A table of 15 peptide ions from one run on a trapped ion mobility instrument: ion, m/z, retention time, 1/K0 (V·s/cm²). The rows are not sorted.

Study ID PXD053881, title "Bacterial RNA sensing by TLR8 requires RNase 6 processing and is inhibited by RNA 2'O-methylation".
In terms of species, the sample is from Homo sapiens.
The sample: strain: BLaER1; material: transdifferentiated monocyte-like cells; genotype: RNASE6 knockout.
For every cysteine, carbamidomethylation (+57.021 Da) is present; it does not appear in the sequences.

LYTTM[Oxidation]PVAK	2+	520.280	15.5	0.854
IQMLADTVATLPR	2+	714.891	69.1	0.987
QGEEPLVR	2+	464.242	13.4	0.812
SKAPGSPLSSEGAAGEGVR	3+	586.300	20.0	0.834
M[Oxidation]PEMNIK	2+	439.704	14.6	0.772
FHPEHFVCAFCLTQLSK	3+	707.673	69.5	0.855
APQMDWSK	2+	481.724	23.9	0.790
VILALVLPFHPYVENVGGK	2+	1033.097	86.8	1.240
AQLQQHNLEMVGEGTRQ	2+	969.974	29.7	1.125
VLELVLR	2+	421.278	57.9	0.776
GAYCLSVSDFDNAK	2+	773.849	59.1	1.032
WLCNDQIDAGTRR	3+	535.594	30.7	0.831
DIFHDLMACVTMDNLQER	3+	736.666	90.9	0.881
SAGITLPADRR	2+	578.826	20.3	0.922
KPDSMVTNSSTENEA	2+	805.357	13.2	1.006